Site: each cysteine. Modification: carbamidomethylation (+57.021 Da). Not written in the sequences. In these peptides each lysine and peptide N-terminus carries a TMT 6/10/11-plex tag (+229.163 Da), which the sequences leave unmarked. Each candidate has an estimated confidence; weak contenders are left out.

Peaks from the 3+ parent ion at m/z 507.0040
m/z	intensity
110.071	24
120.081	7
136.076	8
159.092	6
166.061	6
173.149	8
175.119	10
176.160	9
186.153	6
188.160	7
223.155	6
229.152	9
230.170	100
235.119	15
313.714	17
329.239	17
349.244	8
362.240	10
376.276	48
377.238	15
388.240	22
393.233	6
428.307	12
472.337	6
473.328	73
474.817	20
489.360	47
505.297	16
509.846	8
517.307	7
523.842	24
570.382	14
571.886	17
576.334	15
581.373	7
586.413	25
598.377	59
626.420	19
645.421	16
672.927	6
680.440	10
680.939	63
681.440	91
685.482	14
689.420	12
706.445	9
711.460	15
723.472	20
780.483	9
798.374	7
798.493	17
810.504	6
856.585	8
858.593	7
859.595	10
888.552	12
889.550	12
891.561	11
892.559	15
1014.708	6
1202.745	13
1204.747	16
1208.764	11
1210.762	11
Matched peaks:
376.28: y1
473.33: y2
472.34: y4^2
1014.71: y5
571.89: y6^2
377.24: b1
505.30: b2
576.33: b3
689.42: b4
523.84: b5^2
349.24: a1
120.08: imm. F
230.17: cleaved tag
Peptide: FQALKPK (almost certain, 99%)
PTMs: only the fixed ones
Explained intensity: 30%
Bond coverage: 6 of 6
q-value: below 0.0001
Precursor neutral mass: 1517.990 Da
Likely interfering peptide: GTPLISPHIK/3 at m/z 507.66, with b2 388.24, y2 489.36, b4 598.38, y3 626.42, b5 711.46, y4 723.47, b6 798.49, y5 810.50

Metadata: The sample material stems from Mus musculus. Sample conditions: strain: C57BL/6N; sex: male and female mixed in TMT set. Digestion enzyme: trypsin. Instrument used: Orbitrap Exploris 240. Fragmentation used: HCD.